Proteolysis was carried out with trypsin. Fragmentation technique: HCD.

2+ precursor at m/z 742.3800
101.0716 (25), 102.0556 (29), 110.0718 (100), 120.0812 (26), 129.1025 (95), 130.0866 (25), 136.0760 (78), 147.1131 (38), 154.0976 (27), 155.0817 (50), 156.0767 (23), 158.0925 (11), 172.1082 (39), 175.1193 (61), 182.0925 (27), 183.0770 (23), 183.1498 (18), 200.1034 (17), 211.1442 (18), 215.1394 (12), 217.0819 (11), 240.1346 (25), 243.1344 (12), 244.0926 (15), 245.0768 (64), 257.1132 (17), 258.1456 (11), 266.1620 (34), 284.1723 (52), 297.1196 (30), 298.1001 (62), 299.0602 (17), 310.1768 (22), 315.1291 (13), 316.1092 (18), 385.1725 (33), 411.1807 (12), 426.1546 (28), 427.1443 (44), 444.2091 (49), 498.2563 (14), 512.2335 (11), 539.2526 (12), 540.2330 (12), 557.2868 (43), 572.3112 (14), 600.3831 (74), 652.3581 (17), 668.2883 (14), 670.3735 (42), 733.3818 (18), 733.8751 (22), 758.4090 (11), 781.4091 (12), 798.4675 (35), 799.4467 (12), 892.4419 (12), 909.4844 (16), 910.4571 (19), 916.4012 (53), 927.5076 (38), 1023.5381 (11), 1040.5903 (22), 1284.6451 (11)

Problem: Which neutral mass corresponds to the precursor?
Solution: From (m/z − 1.00728) × 2 we get 1482.745 Da.

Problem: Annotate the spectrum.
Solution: 147.11 y1, 284.17 y2, 444.21 y3, 557.29 y4, 670.37 y5, 798.47 y6, 927.51 y7, 1040.59 y8, 1284.65 y10, 200.10 b2, 315.13 b3, 129.10 y1-H2O, 130.09 y1-NH3, 266.16 y2-H2O, 182.09 b2-H2O, 183.08 b2-NH3, 297.12 b3-H2O, 298.10 b3-NH3, 427.14 b4-NH3, 539.25 b5-H2O, 540.23 b5-NH3, 668.29 b6-H2O, 910.46 b8-NH3, 1023.54 b9-NH3, 101.07 a1, 172.11 a2, 733.38 prec-H2O 2+, 733.88 prec-NH3 2+, 215.14 internal-EI-CO, 217.08 internal-DE-CO, 240.13 internal-EK-H2O, 243.13 internal-EI, 245.08 internal-DE, 258.15 internal-EK, 411.18 internal-LC[Carbamidomethyl]H, 102.06 E immonium, 110.07 H immonium

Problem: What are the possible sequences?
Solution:
1. QADEIEKILC[Carbamidomethyl]HK (0.99)

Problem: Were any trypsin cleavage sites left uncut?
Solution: The sequence shows 1: after K7.

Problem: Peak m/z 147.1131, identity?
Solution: For m/z 147.1131, the assignment is y1: the last residue (K), charge 1+.

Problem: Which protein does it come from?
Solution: Actin-related protein 2/3 complex subunit 4 (ARPC4, P59998), residues 78 to 89.

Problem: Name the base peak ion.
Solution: m/z 110.0718: H immonium, the immonium ion of histidine.